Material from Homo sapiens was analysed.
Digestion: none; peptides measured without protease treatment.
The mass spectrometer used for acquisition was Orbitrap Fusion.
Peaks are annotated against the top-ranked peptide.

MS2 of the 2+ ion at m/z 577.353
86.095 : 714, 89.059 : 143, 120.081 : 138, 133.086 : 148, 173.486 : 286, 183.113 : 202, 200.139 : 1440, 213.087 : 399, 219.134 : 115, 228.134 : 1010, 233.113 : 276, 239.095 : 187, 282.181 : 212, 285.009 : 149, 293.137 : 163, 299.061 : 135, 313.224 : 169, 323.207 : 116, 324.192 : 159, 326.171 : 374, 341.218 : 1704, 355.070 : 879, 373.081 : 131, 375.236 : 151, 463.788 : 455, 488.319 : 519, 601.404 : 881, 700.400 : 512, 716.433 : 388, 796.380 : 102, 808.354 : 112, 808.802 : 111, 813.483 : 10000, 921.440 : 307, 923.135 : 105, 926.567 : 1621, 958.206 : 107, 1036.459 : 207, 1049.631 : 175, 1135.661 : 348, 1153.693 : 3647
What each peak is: 813.483 y7, 1153.693 p, 341.218 b3, 926.567 y8, 200.139 a2, 228.134 b2, 601.404 y5, 86.095 imm L/I, 488.319 y4, 463.788 y8^2, 213.087 internal PD, 716.433 y6, 326.171 internal LPD, 313.224 a3, 324.192 b3-NH3, 375.236 y3, 323.207 b3-H2O
Peptide matches:
1. NLLPDIISRL, very high, 99%
Molecular formula: C52H92N14O15
Share of listed intensity explained: 82%
Bonds covered: 6 of 9
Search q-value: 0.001
Organism: Homo sapiens
Neutral mass: 1152.691 Da
Residues whose order the peaks leave open: N1-L2, S8-L10